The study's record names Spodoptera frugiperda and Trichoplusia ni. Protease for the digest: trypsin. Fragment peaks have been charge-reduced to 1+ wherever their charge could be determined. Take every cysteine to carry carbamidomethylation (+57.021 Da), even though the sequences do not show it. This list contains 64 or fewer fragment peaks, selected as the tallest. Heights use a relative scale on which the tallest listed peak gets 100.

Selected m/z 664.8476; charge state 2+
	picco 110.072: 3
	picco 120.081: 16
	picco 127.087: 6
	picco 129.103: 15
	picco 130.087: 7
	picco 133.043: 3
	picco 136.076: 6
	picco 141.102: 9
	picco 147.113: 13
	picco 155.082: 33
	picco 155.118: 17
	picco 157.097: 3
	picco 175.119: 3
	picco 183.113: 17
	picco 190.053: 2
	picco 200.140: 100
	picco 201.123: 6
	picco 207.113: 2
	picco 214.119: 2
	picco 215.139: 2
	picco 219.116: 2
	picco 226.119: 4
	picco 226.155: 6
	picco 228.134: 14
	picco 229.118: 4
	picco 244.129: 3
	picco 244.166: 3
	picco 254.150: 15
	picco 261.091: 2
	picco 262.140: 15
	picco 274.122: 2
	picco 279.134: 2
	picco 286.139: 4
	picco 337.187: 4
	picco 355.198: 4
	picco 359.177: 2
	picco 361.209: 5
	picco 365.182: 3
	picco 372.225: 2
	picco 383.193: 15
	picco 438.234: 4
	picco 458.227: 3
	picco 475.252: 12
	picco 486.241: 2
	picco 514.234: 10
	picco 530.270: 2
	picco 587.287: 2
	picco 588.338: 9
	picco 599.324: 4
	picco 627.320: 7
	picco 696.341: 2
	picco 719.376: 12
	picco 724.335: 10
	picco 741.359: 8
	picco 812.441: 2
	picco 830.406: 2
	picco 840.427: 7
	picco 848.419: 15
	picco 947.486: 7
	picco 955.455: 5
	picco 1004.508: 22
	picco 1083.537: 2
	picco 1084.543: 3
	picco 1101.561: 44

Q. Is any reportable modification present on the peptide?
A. No modifications to list.

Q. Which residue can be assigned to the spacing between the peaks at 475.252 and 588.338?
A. Measured gap 113.086 versus residue mass 113.084: a match to leucine or isoleucine (L/I).

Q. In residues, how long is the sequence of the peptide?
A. 12 residues.

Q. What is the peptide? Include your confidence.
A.
1) NIPGVEMLNVDK (confidence 99%)

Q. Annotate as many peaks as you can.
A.
147.113  y1 +K
262.140  y2 +D
361.209  y3 +V
475.252  y4 +N
588.338  y5 +L
719.376  y6 +M
848.419  y7 +E
947.486  y8 +V
1004.508  y9 +G
1101.561  y10 +P
228.134  b2 +NI
741.359  b7
129.103  y1-18
130.087  y1-17
244.129  y2-18
458.227  y4-17
830.406  y7-18
1084.543  y10-17
365.182  b4-17
724.335  b7-17
200.140  a2
127.087  internal-PG-28
155.082  internal-PG
157.097  internal-GV
201.123  internal-VE-28
214.119  internal-NV
229.118  internal-VE
254.150  internal-PGV
261.091  internal-EM
286.139  internal-GVE
359.177  internal-MLN
383.193  internal-PGVE
514.234  internal-PGVEM
627.320  internal-PGVEML

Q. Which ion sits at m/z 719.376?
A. m/z: 719.376 | Ion: y6 | Description: the last 6 residues (MLNVDK), charge 1+

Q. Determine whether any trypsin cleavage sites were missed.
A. No, none.